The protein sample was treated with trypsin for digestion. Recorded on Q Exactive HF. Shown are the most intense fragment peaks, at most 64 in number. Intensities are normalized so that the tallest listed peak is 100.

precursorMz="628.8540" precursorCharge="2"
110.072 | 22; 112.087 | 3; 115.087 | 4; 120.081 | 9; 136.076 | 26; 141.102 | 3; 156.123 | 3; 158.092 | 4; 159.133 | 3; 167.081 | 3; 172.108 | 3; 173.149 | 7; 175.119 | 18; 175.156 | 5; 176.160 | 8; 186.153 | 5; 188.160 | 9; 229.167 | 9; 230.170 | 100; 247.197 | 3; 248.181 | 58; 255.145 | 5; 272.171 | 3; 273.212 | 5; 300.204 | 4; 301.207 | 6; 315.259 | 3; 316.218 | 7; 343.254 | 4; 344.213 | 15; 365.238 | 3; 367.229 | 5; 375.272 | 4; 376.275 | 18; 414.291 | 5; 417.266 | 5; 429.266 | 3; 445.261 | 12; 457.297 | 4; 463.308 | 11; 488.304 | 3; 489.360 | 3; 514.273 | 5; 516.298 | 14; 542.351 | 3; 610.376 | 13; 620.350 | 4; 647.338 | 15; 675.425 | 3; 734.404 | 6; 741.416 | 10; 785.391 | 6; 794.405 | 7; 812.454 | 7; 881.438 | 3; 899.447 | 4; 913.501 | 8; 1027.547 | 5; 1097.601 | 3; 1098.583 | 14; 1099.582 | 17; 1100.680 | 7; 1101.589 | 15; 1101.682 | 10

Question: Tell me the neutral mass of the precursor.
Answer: It comes to 1255.693 Da, via (m/z − 1.00728) × 2.

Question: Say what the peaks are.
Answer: {"y1 +K(+229.16)": 376.275, "y2 +S": 463.308, "y3 +F": 610.376, "y4 +M": 741.416, "y5 +A": 812.454, "y6 +T": 913.501, "b1 +(+229.16)-N": 344.213, "b2 +T": 445.261, "b3 +A": 516.298, "b4 +M": 647.338, "b5 +F": 794.405, "b6 +S": 881.438, "a1": 316.218, "a2": 417.266, "a3": 488.304, "imm. F": 120.081, "cleaved tag": 230.170}

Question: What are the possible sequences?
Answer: (+229.16)-NTAMFSK(+229.16)
Certainty: 0.99
Other contenders: none found